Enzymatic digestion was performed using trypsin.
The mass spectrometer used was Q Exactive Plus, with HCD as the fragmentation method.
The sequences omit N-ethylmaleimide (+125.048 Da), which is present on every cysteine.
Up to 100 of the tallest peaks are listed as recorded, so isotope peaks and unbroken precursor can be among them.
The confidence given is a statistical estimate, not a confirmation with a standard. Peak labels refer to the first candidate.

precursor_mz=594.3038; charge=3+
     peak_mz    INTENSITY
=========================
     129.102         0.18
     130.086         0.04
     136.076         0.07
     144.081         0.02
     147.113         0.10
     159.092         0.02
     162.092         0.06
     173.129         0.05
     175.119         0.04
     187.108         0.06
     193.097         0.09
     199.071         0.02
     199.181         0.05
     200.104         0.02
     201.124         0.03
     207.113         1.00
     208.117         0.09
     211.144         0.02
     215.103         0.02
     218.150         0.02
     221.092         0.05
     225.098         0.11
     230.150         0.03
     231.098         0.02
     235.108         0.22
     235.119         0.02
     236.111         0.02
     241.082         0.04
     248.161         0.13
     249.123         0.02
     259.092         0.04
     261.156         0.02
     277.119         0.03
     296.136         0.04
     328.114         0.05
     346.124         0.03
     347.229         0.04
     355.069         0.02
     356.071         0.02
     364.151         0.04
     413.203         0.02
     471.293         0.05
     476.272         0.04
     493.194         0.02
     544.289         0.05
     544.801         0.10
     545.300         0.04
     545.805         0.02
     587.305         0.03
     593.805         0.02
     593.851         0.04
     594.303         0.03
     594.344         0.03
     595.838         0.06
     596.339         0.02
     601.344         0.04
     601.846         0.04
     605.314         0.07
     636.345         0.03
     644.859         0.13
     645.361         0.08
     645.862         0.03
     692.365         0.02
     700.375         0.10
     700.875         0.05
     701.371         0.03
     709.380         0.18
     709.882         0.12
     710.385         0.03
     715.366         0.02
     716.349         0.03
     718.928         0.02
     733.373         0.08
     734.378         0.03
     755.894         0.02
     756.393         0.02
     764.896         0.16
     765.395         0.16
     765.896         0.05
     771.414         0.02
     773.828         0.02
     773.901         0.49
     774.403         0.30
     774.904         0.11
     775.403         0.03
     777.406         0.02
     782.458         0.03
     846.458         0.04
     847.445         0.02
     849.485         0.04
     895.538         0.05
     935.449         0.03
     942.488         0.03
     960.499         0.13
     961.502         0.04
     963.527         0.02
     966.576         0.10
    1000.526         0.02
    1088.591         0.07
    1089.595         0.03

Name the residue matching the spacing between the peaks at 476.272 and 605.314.
The observed gap, 129.042, agrees with the residue mass of glutamate (E), 129.043.

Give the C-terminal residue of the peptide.
K = lysine.

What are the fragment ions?
129.102 is y1-H2O | 130.086 is y1-NH3 | 147.113 is y1 | 173.129 is internal-SI-CO | 201.124 is internal-SI | 207.113 is a2 | 208.117 is a2 M+1 | 230.150 is y2-H2O | 231.098 is internal-EE-CO | 235.108 is b2 | 236.111 is b2 M+1 | 241.082 is internal-EE-H2O | 248.161 is y2 | 249.123 is internal-FE-CO | 259.092 is internal-EE | 277.119 is internal-FE | 328.114 is internal-EES-H2O | 346.124 is internal-EES | 347.229 is y3 | 364.151 is b3 | 476.272 is y4 | 493.194 is b4 | 544.801 is y9++ | 545.300 is y9++ M+1 | 545.805 is y9++ M+2 | 587.305 is y5-H2O | 594.303 is precursor+++ | 601.344 is y10++ | 601.846 is y10++ M+1 | 605.314 is y5 | 636.345 is y11-NH3++ | 644.859 is y11++ | 645.361 is y11++ M+1 | 645.862 is y11++ M+2 | 700.375 is y12-H2O++ | 700.875 is y12-H2O++ M+1 | 701.371 is y12-H2O++ M+2 | 709.380 is y12++ | 709.882 is y12++ M+1 | 710.385 is y12++ M+2 | 715.366 is y6-H2O | 716.349 is y6-NH3 | 733.373 is y6 | 734.378 is y6 M+1 | 764.896 is y13-H2O++ | 765.395 is y13-H2O++ M+1 | 765.896 is y13-H2O++ M+2 | 773.901 is y13++ | 774.403 is y13++ M+1 | 774.904 is y13++ M+2 | 775.403 is y13++ M+3 | 846.458 is y7 | 935.449 is b8 | 942.488 is y8-H2O | 960.499 is y8 | 961.502 is y8 M+1 | 1088.591 is y9 | 1089.595 is y9 M+1

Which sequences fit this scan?
1. SFEESIKNLQEEVTK	near certain, 99%

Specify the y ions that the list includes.
y1, y2, y3, y4, y5, y6, y7, y8, y9, y10, y11, y12 and y13.

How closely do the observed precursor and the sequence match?
Taking 594.3036 as the calculated m/z, the error equals +0.3 ppm.

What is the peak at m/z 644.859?
mz=644.859; ion=y11++; description=the last 11 residues (SIKNLQEEVTK), charge 2+

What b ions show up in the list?
b2, b3, b4 and b8.